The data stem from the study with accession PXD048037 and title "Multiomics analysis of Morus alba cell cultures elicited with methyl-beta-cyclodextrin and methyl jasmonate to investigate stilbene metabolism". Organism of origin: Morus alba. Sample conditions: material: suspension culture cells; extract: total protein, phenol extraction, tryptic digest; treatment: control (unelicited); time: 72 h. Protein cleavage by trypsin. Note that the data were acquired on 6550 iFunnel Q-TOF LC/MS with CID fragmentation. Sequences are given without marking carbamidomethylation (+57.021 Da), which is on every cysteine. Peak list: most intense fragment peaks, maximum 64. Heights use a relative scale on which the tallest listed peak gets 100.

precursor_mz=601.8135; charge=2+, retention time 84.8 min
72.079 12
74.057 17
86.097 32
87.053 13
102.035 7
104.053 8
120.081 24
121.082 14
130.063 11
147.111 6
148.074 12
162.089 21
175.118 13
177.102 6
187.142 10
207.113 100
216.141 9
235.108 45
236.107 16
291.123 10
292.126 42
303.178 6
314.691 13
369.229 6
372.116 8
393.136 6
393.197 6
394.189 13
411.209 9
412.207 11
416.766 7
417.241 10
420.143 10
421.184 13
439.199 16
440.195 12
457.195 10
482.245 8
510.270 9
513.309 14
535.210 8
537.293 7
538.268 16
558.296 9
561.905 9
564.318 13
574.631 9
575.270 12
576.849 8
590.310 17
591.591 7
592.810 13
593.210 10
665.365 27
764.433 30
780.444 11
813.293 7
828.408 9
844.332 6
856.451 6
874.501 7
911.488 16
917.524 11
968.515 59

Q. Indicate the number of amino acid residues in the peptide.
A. 10 residues.

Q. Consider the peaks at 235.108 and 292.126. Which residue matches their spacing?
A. Here the gap is 57.018, a match for glycine (G) with its residue mass of 57.021.

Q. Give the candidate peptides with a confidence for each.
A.
1. SFGFVTFLER 0.99

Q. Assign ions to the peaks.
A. 72.08: immonium V; 86.10: immonium L/I; 120.08: immonium F; 175.12: y1; 207.11: a2; 235.11: b2; 292.13: b3; 417.24: y3; 421.18: b4-H2O; 439.20: b4; 510.27: a5; 538.27: b5; 558.30: y9^2; 564.32: y4; 592.81: parent-H2O^2; 665.37: y5; 764.43: y6; 911.49: y7; 968.52: y8

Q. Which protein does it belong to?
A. Peptidyl-prolyl cis-trans isomerase E (L484_026449, W9RAJ7, Morus notabilis), residues 52 to 61.

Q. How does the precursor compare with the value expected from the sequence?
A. The calculated m/z is 601.8139, so the error is -0.6 ppm.

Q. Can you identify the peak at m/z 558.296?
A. You are looking at y9^2 at m/z 558.296, which corresponds to the last 9 residues (FGFVTFLER), charge 2+.